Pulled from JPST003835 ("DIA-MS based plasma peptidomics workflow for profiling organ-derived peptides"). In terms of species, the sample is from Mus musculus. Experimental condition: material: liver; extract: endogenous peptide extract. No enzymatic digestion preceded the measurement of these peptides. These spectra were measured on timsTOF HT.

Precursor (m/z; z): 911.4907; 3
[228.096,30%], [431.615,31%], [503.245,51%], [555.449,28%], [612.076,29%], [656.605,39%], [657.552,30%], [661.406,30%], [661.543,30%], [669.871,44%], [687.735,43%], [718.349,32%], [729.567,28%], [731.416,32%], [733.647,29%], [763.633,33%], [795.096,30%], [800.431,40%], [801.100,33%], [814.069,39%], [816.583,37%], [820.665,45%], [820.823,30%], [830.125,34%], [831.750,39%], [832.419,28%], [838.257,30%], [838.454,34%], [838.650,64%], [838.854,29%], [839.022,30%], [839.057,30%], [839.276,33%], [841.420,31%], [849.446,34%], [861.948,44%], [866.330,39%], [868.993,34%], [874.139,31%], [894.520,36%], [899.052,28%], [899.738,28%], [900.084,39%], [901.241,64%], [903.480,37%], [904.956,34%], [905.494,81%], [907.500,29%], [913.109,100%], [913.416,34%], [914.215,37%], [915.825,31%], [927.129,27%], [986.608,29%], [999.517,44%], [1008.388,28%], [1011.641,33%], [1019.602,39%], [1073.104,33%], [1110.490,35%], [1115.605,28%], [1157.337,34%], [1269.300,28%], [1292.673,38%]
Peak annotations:
905.494  p-H2O^3
503.245  b5
1292.673  b23-NH3^2
228.096  b3-H2O
1115.605  y19^2
Candidate sequences:
1. GTSKESAMKTYVEKVDELKKKYGI (60%)